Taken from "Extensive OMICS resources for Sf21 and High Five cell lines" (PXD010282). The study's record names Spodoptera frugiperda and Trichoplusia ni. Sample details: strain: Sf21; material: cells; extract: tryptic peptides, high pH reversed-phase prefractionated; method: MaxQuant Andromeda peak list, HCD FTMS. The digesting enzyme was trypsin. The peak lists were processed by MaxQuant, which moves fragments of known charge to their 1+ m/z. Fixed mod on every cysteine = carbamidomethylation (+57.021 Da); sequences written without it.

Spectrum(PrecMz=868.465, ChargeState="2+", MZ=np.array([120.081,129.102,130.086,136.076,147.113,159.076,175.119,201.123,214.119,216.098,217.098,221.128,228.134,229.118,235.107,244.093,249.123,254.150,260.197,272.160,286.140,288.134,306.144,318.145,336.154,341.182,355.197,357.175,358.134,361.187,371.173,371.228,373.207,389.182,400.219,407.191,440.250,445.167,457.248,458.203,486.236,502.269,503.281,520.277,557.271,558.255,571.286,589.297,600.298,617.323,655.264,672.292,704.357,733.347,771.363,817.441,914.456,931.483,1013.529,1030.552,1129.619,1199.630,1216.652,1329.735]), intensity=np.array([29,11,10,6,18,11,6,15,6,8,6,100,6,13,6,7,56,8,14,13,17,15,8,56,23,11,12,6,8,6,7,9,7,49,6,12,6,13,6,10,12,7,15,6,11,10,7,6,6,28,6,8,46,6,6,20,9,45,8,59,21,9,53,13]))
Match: TFSALSVVNLSNNEIK [near certain, 99%]
Modified residues: none | Elemental formula: C76H126N20O26 | Calculated monoisotopic mass: 1734.9152 Da | Explained intensity: 84% | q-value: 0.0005 | Neutral mass: 1734.915 Da | Order taken from the database: T1-F2, N13-E14
Labelled peaks:
* 221.128 = a2
* 1030.552 = y9
* 318.145 = b3-H2O
* 249.123 = b2
* 1216.652 = y11
* 389.182 = b4-H2O
* 704.357 = y6
* 931.483 = y8
* 120.081 = Imm-F
* 617.323 = y5
* 336.154 = b3
* 1129.619 = y10
* 817.441 = y7
* 147.113 = y1
* 201.123 = LS internal
* 288.134 = FSA-H2O internal
* 503.281 = y4
* 260.197 = y2
* 445.167 = SNNE internal
* 1329.735 = y12
* 272.160 = SAL internal
* 407.191 = b4
* 159.076 = SA internal
* 129.102 = y1-H2O
* 130.086 = y1-NH3
* 914.456 = y8-NH3
* 1199.630 = y11-NH3
* 371.228 = y3-H2O
* 306.144 = FSA internal
* 216.098 = NE-CO internal
* 254.150 = SAL-H2O internal
* 1013.529 = y9-NH3
* 358.134 = NNE internal
* 502.269 = b5-H2O
* 244.093 = NE internal
* 589.297 = b6-H2O
* 520.277 = b5
* 214.119 = VN internal
* 235.107 = FS internal
* 600.298 = y5-NH3
* 400.219 = SVVN internal
* 228.134 = NL internal
* 357.175 = NEI internal
* 217.098 = FS-H2O internal